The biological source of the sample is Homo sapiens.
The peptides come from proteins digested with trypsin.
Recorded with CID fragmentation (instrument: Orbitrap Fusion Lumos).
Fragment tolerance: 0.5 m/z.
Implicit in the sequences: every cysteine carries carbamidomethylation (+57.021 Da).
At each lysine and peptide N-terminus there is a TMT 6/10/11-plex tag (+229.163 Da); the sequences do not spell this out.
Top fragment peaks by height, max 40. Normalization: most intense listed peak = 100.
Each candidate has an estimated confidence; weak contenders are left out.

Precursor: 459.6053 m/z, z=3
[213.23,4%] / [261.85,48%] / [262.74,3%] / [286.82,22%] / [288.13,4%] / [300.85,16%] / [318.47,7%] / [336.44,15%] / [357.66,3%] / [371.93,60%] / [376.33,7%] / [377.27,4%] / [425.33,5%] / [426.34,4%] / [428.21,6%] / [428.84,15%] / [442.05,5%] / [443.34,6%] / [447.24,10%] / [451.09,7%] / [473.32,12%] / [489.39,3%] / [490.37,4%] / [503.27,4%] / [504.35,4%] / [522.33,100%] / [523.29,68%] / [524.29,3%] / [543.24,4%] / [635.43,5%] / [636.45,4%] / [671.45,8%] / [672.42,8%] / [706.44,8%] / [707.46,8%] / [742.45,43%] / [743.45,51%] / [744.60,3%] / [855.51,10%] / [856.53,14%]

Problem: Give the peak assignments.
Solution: 288.13: y2, 425.33: y3, 522.33: y4, 261.85: y4 2+, 635.43: y5, 318.47: y5 2+, 706.44: y6, 503.27: b2, 300.85: b3 2+, 671.45: b4, 336.44: b4 2+, 742.45: b5, 371.93: b5 2+, 855.51: b6

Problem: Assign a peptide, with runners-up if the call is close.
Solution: SWPAAIPHLR
Conf.: 99%

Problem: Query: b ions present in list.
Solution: b2, b3, b4, b5 and b6.

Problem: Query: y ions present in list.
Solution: y2, y3, y4, y5 and y6.

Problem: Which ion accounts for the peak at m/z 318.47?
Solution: m/z 318.47 is y5 2+: the last 5 residues (IPHLR), charge 2+.

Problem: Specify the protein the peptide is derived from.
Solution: Metal-response element-binding transcription factor 2 (MTF2, Q9Y483), residues 488 to 497.